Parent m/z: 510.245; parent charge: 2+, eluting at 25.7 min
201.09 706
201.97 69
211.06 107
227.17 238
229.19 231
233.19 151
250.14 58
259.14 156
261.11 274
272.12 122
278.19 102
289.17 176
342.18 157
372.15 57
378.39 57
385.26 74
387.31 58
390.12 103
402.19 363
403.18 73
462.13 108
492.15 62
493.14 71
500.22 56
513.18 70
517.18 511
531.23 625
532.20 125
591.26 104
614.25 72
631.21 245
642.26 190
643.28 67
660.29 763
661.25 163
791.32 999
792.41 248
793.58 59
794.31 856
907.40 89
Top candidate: EVMEELNR, probability 0.99
Chemical formula: C41H70N12O16S
Calculated monoisotopic mass: 1018.4753 Da
Matched intensity: 60%
Protein match: Zinc-transporting ATPase (zosA, O31688)
Residues: 472-479
Species: Bacillus subtilis
Observed mass: 1018.475 Da
Residues the ladder does not order: E1-V2, N7-R8
Peaks accounted for:
201.09 706 a2
201.97 69 unassigned
211.06 107 b2-H2O
227.17 238 unassigned
229.19 231 b2
233.19 151 unassigned
250.14 58 unassigned
259.14 156 unassigned
261.11 274 unassigned
272.12 122 y2-NH3
278.19 102 unassigned
289.17 176 y2
342.18 157 b3-H2O
372.15 57 unassigned
378.39 57 unassigned
385.26 74 y3-NH3
387.31 58 y6-H2O^2+
390.12 103 unassigned
402.19 363 y3
403.18 73 y3 13C
462.13 108 unassigned
492.15 62 unassigned
493.14 71 unassigned
500.22 56 unassigned
513.18 70 y4-H2O
517.18 511 unassigned
531.23 625 y4
532.20 125 y4 13C
591.26 104 unassigned
614.25 72 unassigned
631.21 245 unassigned
642.26 190 y5-H2O
643.28 67 unassigned
660.29 763 y5
661.25 163 y5 13C
791.32 999 y6
792.41 248 y6 13C
793.58 59 unassigned
794.31 856 unassigned
907.40 89 unassigned

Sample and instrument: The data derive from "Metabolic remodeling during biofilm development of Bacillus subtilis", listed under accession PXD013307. The sample is from Bacillus subtilis subsp. subtilis NCIB 3610 = ATCC 6051 = DSM 10. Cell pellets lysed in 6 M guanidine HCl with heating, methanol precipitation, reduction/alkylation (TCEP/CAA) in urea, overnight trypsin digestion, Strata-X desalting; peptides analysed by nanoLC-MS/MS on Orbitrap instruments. The sample: strain: NCIB 3610; material: pellicle biofilm cells; time: 32 h. Protease for the digest: trypsin. Fragmentation by HCD. Low-resolution MS/MS; allow 0.5 m/z on fragment masses.